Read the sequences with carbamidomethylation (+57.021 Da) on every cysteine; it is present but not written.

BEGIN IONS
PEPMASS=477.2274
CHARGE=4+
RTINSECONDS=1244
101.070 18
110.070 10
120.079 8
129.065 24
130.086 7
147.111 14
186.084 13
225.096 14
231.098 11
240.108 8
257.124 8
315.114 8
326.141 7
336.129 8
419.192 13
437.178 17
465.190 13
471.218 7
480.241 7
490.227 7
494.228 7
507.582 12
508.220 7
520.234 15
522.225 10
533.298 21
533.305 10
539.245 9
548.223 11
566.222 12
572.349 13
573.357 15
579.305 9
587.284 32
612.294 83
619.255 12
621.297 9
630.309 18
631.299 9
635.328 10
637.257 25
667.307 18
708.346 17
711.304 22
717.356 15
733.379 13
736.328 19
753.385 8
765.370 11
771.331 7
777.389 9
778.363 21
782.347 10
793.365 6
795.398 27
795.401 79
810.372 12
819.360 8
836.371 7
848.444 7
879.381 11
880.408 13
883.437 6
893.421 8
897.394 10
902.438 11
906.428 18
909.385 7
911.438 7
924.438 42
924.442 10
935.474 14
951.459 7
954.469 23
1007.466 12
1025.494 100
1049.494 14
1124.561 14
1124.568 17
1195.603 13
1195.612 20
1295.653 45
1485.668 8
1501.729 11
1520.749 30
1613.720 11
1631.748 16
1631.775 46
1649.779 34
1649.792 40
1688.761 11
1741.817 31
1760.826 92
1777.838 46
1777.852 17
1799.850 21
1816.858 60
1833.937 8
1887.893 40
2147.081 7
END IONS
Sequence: AGQESHTAVTEFDRTEK
Assignment confidence: 0.99
Modified residues: none | Formula: C79H124N24O31 | Theoretical neutral mass: 1904.8864 Da | Error: -3.1 ppm | Explained intensity: 46% | Bonds covered: 12 of 16 | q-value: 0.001 | Observed mass: 1904.880 Da
Labelled peaks:
101.07	a2
110.07	H immonium
120.08	F immonium
129.07	b2
130.09	y1-NH3
147.11	y1
231.10	int(TE)
257.12	b3
507.58	y13³⁺
533.31	y4
612.29	y16³⁺
630.31	y5-H2O
631.30	y5-NH3
708.35	y12-H2O²⁺
711.30	b7
717.36	y12²⁺
777.39	y6-H2O
778.36	y6-NH3
782.35	b8
795.40	y6
880.41	b16²⁺
906.43	y7-H2O
924.44	y7
1007.47	y8-H2O
1025.49	y8
1124.56	y9
1195.60	y10
1520.75	y13
1613.72	b15-NH3
1631.78	y14-H2O
1649.78	y14
1760.83	y15-NH3
1777.84	y15
1816.86	y16-H2O

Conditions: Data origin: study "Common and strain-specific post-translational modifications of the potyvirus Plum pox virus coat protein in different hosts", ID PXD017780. Recorded for this sample: material: purified virions; extract: phosphopeptide enrichment (IMAC). Digested with trypsin. Spectrometer: TripleTOF 5600.